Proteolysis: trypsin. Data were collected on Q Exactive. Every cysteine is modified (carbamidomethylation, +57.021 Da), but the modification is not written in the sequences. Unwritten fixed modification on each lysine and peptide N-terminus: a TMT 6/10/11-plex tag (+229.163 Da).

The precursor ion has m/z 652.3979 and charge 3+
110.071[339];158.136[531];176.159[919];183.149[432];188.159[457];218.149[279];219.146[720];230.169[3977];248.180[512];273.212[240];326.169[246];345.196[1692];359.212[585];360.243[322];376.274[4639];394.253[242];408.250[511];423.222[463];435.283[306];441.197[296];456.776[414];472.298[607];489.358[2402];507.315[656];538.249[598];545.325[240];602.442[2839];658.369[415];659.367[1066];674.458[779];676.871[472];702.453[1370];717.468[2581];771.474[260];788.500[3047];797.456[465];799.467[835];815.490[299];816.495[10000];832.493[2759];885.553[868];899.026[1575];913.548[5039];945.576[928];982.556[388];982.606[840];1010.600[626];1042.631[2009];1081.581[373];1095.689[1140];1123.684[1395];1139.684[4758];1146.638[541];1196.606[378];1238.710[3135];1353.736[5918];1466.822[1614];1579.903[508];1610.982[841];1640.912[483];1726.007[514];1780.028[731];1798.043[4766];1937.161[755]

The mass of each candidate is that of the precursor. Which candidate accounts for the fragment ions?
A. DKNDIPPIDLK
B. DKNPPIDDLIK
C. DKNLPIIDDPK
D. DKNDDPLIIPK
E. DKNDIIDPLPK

(B)

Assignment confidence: 99%
Ions assigned:
376.274: y1
489.358: y2
602.442: y3
717.468: y4
832.493: y5
945.576: y6
1042.631: y7
1139.684: y8
1610.982: y10
345.196: b1
702.453: b2
816.495: b3
913.548: b4
1010.600: b5
1123.684: b6
1238.710: b7
1353.736: b8
1466.822: b9
1579.903: b10
799.467: b3-NH3
674.458: a2
788.500: a3
885.553: a4
982.606: a5
1095.689: a6
326.169: int PID
423.222: int PPID
441.197: int PIDD
538.249: int PPIDD
230.169: whole tag